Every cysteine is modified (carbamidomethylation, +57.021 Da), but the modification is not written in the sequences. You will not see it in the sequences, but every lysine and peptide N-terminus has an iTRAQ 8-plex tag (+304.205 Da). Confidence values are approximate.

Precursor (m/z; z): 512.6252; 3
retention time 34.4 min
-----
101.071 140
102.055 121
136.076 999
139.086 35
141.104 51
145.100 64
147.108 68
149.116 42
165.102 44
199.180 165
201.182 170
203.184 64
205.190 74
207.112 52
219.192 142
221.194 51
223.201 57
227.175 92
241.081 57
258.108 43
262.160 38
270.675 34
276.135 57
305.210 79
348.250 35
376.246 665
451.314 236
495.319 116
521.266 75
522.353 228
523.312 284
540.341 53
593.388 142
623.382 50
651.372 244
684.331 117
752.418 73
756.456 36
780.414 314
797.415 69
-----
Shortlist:
#1 AFQEYAAK (99%)
PTMs: only the fixed ones | Theoretical neutral mass: 1534.8605 Da | Mass error: -4.4 ppm | Intensity explained: 71% | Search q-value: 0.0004 | Measured neutral mass: 1534.854 Da | Stretches of unproven order: none
Ions assigned:
451.314	y1
522.353	y2
593.388	y3
756.456	y4
376.246	b1
523.312	b2
651.372	b3
780.414	b4
348.250	a1
495.319	a2
623.382	a3
752.418	a4
258.108	internal QE
276.135	internal FQ
101.071	immonium Q
102.055	immonium E
136.076	immonium Y
305.210	whole tag

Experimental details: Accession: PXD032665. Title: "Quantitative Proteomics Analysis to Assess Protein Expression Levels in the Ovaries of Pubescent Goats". Species: Capra hircus. Sample details: strain: Anhui white goat; material: ovary; itraq mix: prepubertal and pubertal ovaries. Digest: trypsin. The mass spectrometer was Q Exactive HF.